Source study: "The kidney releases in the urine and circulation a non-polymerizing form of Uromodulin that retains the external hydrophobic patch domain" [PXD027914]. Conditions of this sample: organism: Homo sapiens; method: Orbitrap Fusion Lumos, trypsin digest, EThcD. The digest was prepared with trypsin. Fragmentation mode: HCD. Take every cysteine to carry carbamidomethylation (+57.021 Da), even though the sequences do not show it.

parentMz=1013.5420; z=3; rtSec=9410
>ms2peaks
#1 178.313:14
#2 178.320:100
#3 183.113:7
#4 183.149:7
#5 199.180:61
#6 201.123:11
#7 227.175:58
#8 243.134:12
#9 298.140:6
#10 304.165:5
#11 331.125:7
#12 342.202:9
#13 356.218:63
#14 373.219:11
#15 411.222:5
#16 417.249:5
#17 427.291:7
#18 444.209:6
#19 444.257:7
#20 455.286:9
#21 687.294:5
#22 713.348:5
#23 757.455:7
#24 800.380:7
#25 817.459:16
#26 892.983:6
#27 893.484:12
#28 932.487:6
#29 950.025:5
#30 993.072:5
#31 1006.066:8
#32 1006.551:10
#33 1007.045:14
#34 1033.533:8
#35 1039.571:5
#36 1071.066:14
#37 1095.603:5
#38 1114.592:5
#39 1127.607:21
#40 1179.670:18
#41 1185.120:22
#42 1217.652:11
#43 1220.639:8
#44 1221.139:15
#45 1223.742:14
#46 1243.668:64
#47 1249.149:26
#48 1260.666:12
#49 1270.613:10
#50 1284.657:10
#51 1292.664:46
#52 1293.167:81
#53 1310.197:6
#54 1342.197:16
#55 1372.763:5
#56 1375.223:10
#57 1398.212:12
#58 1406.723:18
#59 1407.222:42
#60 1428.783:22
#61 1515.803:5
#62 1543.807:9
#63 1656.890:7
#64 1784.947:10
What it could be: {"IIEVSGADIENIQLDGKPLTDLLM[+15.9949]APTR": 0.99}
Theoretical neutral mass: 3037.6006 Da
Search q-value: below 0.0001
Observed mass: 3037.604 Da
Order not fixed by the main ion series: N11-I12, G16-K17, P18-L19, L22-M24, P26-R28
Peak annotations: [(1293.17, "y24^2 M+1"), (1243.67, "y11"), (356.22, "b3"), (199.18, "a2"), (227.18, "b2"), (1292.66, "y24^2"), (1407.22, "y26^2 M+1"), (1249.15, "y23^2"), (1185.12, "y21^2"), (1428.78, "y13"), (1127.61, "y20^2"), (1179.67, "y11-64"), (1406.72, "y26^2"), (1342.20, "y25^2"), (817.46, "y7"), (1221.14, "y22^2 M+1"), (1071.07, "y19^2"), (1007.05, "y18^2 M+1"), (1260.67, "y24-64^2"), (1398.21, "y26-17^2"), (893.48, "y16^2 M+1"), (243.13, "internal IE"), (373.22, "y3"), (1006.55, "y18^2"), (1784.95, "y16"), (1543.81, "y14"), (455.29, "b4"), (342.20, "internal IEV"), (1220.64, "y22^2"), (1033.53, "y9"), (1656.89, "y15"), (331.13, "internal SGAD"), (427.29, "a4"), (444.26, "y4"), (892.98, "y16^2"), (1310.20, "y25-64^2"), (932.49, "y8"), (1095.60, "y20-64^2")]